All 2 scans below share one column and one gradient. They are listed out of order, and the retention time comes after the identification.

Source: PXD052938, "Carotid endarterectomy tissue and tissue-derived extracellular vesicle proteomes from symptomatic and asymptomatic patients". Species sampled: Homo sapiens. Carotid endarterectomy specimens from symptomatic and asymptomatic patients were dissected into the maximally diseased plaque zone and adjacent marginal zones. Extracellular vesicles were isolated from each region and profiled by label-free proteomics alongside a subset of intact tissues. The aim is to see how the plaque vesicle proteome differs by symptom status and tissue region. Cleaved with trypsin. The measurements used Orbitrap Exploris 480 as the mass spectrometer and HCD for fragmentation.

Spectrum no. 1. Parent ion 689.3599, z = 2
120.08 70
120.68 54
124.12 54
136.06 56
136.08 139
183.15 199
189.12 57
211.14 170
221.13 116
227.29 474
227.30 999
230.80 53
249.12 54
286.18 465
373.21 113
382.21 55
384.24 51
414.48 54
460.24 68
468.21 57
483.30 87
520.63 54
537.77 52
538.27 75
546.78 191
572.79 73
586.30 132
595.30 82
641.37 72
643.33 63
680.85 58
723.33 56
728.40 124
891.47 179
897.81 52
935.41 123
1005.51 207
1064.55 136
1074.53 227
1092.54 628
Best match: RQVVSASYNSPIG (99%)
Annotation: 136.08 imm Y, 183.15 internal PI-CO, 189.12 y2, 211.14 internal PI, 286.18 y3, 373.21 y4, 384.24 b3, 483.30 b4, 537.77 b10-H2O^2+, 546.78 b10^2+, 586.30 b11-H2O^2+, 595.30 b11^2+, 641.37 b6, 643.33 b12-NH3^2+, 680.85 precursor-NH3^2+, 728.40 b7, 891.47 b8, 1005.51 b9, 1064.55 a10, 1074.53 b10-H2O, 1092.54 b10
Eluted at 31.6 min

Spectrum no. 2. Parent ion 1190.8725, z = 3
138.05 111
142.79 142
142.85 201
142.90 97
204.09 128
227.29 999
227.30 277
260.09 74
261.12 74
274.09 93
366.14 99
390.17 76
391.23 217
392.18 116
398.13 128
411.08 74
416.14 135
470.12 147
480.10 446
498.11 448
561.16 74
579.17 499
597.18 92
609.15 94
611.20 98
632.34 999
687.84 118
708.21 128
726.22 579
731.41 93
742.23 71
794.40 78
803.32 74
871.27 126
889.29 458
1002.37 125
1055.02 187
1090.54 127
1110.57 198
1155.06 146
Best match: DGSC(triox)SVEYIPYEAGTYSLNVTYGGHQVPGSPFK (90%)
Annotation: 260.09 b3, 261.12 internal PY, 390.17 internal PYE, 391.23 y3, 392.18 internal VEY, 411.08 b4, 470.12 a5, 480.10 b5-H2O, 498.11 b5, 579.17 b6-H2O, 597.18 b6, 632.34 y6, 687.84 y13^2+, 708.21 b7-H2O, 726.22 b7, 731.41 y7, 794.40 y15^2+, 871.27 b8-H2O, 889.29 b8, 1002.37 b9, 1055.02 y20^2+, 1090.54 y21^2+, 1110.57 y11, 1155.06 y22^2+
Eluted at 73.0 min